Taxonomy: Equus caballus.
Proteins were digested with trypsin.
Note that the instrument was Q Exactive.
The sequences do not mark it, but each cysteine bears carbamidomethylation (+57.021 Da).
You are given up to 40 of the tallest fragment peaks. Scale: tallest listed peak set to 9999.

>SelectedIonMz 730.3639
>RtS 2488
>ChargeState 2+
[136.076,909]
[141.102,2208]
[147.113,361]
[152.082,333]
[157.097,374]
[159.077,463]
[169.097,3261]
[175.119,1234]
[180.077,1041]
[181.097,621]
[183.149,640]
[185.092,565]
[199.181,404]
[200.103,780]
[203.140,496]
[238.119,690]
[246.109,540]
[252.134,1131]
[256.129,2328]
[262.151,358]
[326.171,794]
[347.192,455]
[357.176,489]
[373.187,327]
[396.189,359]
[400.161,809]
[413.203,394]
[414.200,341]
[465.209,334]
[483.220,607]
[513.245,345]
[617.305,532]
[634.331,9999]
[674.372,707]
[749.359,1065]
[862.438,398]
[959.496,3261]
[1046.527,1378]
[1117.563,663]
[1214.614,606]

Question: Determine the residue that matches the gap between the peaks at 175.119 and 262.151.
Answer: The two peaks differ by 87.032; this matches serine (S), residue mass 87.032.

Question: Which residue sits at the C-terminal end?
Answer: Arginine (R)

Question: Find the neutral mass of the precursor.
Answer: It comes to 1458.713 Da, via (m/z − 1.00728) × 2.

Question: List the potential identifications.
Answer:
- SGTPASPIDPFQSR - 99%

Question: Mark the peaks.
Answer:
mz,ion
141.102,int PA-CO
157.097,int SP-CO
159.077,int GT
169.097,int PA
175.119,y_1
185.092,int SP
238.119,int GTP-H2O
246.109,b_3
256.129,int GTP
262.151,y_2
326.171,int PID
357.176,int TPAS
373.187,y_3-NH3
396.189,b_5-H2O
413.203,int SPID
414.200,b_5
483.220,b_6-H2O
617.305,y_5-NH3
634.331,y_5
749.359,y_6
862.438,y_7
959.496,y_8
1046.527,y_9
1117.563,y_10
1214.614,y_11

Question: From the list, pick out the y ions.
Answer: y1, y2, y5, y6, y7, y8, y9, y10 and y11.

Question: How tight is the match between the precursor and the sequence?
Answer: Against the calculated m/z of 730.3624, the error is +2.0 ppm.

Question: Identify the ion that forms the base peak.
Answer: Peak at m/z 634.331, assigned y_5: the last 5 residues (PFQSR), charge 1+.